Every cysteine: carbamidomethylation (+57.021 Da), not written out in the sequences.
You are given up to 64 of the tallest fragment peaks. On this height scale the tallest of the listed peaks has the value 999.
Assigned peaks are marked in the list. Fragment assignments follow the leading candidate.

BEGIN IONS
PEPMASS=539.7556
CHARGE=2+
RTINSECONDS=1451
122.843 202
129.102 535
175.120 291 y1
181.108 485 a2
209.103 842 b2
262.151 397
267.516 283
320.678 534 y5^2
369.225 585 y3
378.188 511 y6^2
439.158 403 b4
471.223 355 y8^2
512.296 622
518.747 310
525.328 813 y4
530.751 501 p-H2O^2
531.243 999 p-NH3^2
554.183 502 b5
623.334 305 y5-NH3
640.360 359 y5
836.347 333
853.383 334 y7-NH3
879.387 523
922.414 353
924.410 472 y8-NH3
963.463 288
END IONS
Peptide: HADDDRPPR
Chance of being right: 99%
Formula: C43H67N17O16
Theoretical neutral mass: 1077.4952 Da
Precursor mass error: +1.4 ppm
Intensity explained: 68%
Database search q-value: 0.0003
Protein match: Eukaryotic translation initiation factor 3 subunit A (EIF3A, Q14152)
Location: 1011-1019
Protein's organism: Homo sapiens

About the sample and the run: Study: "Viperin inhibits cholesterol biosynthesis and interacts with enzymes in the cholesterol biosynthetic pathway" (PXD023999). Sample: Homo sapiens. Sample conditions: strain: HEK293T; material: cells; genotype: 3x-FLAG-viperin overexpression; treatment: anti-FLAG pull-down; extract: anti-FLAG immunoprecipitation. Protease: trypsin. Setup: Orbitrap Fusion, HCD.